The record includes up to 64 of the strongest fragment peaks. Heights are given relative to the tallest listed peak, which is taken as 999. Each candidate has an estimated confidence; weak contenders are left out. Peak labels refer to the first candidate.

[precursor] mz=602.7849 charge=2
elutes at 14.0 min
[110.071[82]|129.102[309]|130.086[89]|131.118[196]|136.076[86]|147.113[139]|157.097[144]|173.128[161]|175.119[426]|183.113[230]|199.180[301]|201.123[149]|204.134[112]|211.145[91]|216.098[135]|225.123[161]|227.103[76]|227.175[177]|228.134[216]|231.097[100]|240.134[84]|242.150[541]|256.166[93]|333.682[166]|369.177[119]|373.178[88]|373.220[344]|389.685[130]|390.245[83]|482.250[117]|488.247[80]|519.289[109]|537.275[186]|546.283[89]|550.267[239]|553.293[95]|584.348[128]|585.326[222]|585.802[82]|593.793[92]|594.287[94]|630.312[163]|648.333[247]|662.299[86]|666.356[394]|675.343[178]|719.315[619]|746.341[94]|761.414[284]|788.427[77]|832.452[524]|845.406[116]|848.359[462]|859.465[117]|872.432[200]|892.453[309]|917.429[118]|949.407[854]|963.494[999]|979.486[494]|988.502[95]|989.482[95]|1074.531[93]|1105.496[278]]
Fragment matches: 175.119 is y1; 373.220 is y3; 488.247 is y4; 662.299 is y5; 719.315 is y6; 848.359 is y7; 949.407 is y8; 1105.496 is y10; 157.097 is b2; 256.166 is b3; 129.102 is a2
Suggested sequence: VGVTEGC[Propionamide]DPTR
Certainty: high
Elemental formula: C48H81N15O19S
Theoretical neutral mass: 1203.5554 Da
Bonds covered: 9 of 10
Neutral mass: 1203.555 Da
Order not fixed by the main ion series: P9-T10

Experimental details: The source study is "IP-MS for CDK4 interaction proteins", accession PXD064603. organism=Homo sapiens. Sample conditions: strain: HEK-293T; material: cells; genotype: Flag-CDK4 overexpression; treatment: anti-Flag immunoprecipitation; time: 48 h after transfection; extract: Flag M2-agarose pull-down, SDS-PAGE. Proteins were digested with trypsin. Peptides were fragmented with HCD and the spectra were recorded on Orbitrap Fusion Lumos.